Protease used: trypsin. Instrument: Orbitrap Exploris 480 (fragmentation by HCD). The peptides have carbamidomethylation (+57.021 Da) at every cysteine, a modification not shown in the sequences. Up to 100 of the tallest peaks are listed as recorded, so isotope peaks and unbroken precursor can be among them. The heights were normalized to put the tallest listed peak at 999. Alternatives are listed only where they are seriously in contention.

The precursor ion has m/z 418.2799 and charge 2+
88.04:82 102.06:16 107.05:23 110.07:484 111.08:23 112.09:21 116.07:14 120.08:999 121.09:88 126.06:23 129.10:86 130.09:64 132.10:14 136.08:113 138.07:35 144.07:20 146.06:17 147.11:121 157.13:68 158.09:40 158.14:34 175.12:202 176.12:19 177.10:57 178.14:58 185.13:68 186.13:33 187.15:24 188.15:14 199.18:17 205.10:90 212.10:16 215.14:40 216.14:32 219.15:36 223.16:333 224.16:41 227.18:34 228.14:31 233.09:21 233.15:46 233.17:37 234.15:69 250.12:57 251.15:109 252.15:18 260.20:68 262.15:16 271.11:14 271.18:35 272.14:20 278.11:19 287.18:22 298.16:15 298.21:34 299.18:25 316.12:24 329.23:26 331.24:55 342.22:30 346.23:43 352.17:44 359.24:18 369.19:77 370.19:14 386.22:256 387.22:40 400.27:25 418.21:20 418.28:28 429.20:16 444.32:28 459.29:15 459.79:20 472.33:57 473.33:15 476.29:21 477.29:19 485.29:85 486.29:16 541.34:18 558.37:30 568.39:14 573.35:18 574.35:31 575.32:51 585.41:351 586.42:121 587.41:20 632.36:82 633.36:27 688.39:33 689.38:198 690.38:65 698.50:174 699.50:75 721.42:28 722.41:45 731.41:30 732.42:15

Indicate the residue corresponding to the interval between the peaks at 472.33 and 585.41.
They sit 113.08 apart, and that matches leucine or isoleucine (L/I) (residue mass 113.08).

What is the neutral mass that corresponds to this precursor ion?
834.545 Da, i.e. (m/z − 1.00728) × 2.

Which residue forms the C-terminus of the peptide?
Arginine, written R.

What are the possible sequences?
#1 HILLALR [secure, 99%]

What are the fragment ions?
Imm-H (110.07) | Imm-H isotope (111.08) | Imm-R-17 (112.09) | y1-17 (158.09) | y1 (175.12) | y1 isotope (176.12) | a2 (223.16) | a2 isotope (224.16) | b2 (251.15) | b2 isotope (252.15) | y2-17 (271.18) | internal LLA (298.21) | y3-17 (342.22) | b3-18 (346.23) | y3 (359.24) | prec^2+ (418.28) | y4 (472.33) | y4 isotope (473.33) | y5-17 (568.39) | y5 (585.41) | y5 isotope (586.42) | y5 2nd isotope (587.41) | y6 (698.50) | y6 isotope (699.50)

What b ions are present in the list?
b2.